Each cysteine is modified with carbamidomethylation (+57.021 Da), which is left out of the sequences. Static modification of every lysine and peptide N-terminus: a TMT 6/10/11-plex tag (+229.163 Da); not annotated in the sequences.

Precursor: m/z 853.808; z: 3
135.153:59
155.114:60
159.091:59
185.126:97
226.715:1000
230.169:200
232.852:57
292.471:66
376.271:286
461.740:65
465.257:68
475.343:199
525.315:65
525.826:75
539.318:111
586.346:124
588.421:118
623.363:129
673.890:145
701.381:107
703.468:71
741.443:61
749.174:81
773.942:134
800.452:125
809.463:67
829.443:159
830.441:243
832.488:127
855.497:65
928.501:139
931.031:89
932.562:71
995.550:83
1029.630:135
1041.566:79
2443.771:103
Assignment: VWADQVLATDTTPGTWIVK (99%)
Modified residues: only the fixed ones | Formula: C113[13C]8H189N25[15N]2O33 | Calculated monoisotopic mass: 2558.4150 Da | Share of listed intensity explained: 37% | Cleavages seen: 11 of 18 | Observed mass: 2558.402 Da
Fragment ions:
  376.27 y1
  230.17 cleaved tag
  475.34 y2
  829.44 b5
  673.89 y10^2
  928.50 b6
  1029.63 y7
  586.35 b3
  588.42 y3
  701.38 b4
  1041.57 b7
  932.56 y6
  159.09 immonium W

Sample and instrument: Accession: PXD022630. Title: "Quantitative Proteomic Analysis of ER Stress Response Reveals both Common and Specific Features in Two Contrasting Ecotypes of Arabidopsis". organism=Arabidopsis thaliana. Recorded for this sample: material: whole seedlings. Protease: trypsin. MS2 spectra: HCD, acquired on Q Exactive.